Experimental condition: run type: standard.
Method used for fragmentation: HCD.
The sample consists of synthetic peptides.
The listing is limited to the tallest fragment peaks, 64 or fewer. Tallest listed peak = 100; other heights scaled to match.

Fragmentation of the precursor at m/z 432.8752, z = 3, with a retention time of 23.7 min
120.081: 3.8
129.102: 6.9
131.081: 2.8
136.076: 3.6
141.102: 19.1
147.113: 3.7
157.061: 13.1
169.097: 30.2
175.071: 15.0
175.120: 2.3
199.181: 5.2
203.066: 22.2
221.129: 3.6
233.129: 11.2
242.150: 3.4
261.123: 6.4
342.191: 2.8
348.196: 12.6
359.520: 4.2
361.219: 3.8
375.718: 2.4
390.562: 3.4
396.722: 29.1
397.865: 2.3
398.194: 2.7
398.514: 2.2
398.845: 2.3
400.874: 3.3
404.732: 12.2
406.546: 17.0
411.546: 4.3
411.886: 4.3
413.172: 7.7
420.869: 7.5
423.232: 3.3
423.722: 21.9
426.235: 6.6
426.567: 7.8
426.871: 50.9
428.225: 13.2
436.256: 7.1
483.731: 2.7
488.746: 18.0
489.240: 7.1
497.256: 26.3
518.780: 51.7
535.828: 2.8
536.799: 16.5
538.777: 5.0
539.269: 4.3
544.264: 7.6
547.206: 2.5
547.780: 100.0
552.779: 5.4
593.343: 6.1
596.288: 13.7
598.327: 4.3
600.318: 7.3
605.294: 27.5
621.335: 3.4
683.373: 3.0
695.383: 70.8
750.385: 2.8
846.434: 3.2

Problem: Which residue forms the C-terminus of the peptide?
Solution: That is lysine (K).

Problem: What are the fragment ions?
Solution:
| m/z | ion |
|---|---|
| 147.113 | y1 +K |
| 683.373 | y5 |
| 342.191 | y5++ |
| 846.434 | y6 +Y |
| 423.722 | y6++ |
| 497.256 | y7++ +F |
| 547.780 | y8++ +T |
| 605.294 | y9++ +D |
| 203.066 | b2 +SD |
| 129.102 | y1-H2O |
| 488.746 | y7-NH3++ |
| 538.777 | y8-H2O++ |
| 539.269 | y8-NH3++ |
| 596.288 | y9-H2O++ |
| 175.071 | a2 |
| 426.871 | precursor-H2O+++ |
| 120.081 | Imm-F |
| 136.076 | Imm-Y |

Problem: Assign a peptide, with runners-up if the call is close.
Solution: SDTFYGHWRK
Match probability: 99%
Alternative assignments: n/a

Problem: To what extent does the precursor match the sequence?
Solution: Theoretical m/z 432.8755; mass error -0.7 ppm.